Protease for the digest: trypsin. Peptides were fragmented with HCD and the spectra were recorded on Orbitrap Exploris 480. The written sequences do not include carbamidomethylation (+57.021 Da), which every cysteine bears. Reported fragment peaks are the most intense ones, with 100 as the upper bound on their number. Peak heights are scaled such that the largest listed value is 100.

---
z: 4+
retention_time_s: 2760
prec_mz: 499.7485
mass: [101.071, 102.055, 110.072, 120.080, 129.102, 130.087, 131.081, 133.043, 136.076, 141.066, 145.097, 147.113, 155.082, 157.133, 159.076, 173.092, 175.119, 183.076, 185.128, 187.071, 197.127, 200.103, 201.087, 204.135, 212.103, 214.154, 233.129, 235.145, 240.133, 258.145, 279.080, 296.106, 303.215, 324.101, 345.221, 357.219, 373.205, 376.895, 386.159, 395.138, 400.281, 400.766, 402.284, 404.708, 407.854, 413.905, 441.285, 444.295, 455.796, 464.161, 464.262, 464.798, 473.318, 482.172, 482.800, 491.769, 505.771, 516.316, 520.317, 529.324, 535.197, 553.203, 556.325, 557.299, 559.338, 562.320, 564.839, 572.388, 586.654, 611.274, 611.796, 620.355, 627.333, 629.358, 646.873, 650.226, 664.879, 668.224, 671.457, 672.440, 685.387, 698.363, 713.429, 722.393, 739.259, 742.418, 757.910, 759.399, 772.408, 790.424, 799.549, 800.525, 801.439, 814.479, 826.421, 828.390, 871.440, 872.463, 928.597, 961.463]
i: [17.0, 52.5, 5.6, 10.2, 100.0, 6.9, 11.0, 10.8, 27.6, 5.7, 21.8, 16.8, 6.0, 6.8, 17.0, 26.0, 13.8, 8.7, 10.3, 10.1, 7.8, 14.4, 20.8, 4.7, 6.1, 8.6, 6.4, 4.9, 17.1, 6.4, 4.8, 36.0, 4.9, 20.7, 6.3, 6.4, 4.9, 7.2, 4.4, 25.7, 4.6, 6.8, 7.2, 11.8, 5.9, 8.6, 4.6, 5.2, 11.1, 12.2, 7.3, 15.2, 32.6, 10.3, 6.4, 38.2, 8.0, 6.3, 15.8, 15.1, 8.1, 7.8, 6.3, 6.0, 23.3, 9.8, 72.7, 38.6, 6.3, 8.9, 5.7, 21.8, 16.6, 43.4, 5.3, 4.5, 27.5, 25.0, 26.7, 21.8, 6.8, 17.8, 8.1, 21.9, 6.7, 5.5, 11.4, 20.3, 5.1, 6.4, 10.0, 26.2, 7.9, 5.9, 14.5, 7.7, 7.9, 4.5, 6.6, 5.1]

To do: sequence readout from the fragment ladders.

A neutral mass of 1994.965 Da follows from the precursor at m/z 499.7485 with charge 4+.

Take water plus a proton (19.018) as the start and read the y series from the C-terminus:
y1 147.113: +128.095 = K
y2 303.215: +156.102 = R
y3 402.284: +99.069 = V
y4 473.318: +71.034 = A
y5 572.388: +99.070 = V
y6 671.457: +99.069 = V
y7 799.549: +128.092 = K
y8 928.597: +129.048 = E
Gap from the last y ion to MH+: 1067.38 = a gap, not read here

The b-ion series, read from the N-terminus, with a start of 1.007 (one proton):
b2 324.101: +323.094 = possibly C(+57.02) + Y
b3 395.138: +71.037 = A
b4 482.172: +87.034 = S
b5 553.203: +71.031 = A
b6 668.224: +115.021 = D
b7 739.259: +71.035 = A

b 739.259 plus y 928.597 differs from the neutral mass plus two protons by 329.12 = a gap, not read here

Putting the steps together: {323.094}ASADA{329.12}EKVVAVRK. This is not a full sequence.

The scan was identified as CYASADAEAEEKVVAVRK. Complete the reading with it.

C[+57.0215]Y accounts for the 323.094 gap (calc. 323.094).
EAE accounts for the 329.12 gap (calc. 329.122).
Whole peptide: calculated 1994.973 Da, measured 1994.965.

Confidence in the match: confident
Interpreted peaks:
129.102 → y1-18
564.839 → y10(2+)
102.055 → Imm-E
629.358 → y11(2+)
572.388 → y5
296.106 → a2
473.318 → y4
136.076 → Imm-Y
664.879 → y12(2+)
671.457 → y6
173.092 → int(AE-28)
395.138 → b3
668.224 → b6
722.393 → y13(2+)
620.355 → y11-18(2+)
201.087 → int(AE)
324.101 → b2
240.133 → int(EK-18)
159.076 → int(AS)
147.113 → y1
520.317 → y9-18(2+)
464.798 → y8(2+)
529.324 → y9(2+)
464.161 → b4-18
757.910 → y14(2+)
455.796 → y8-18(2+)
131.081 → int(AS-28)
133.043 → a1
482.172 → b4
187.071 → int(AD)
799.549 → y7
183.076 → int(AE-18)
535.197 → b5-18
801.439 → y15(2+)
553.203 → b5
402.284 → y3
376.895 → y10(3+)
130.087 → y1-17
739.259 → b7
928.597 → y8
258.145 → int(EK)
556.325 → y10-17(2+)
141.066 → int(AS-18)
303.215 → y2
400.281 → y7(2+)
650.226 → b6-18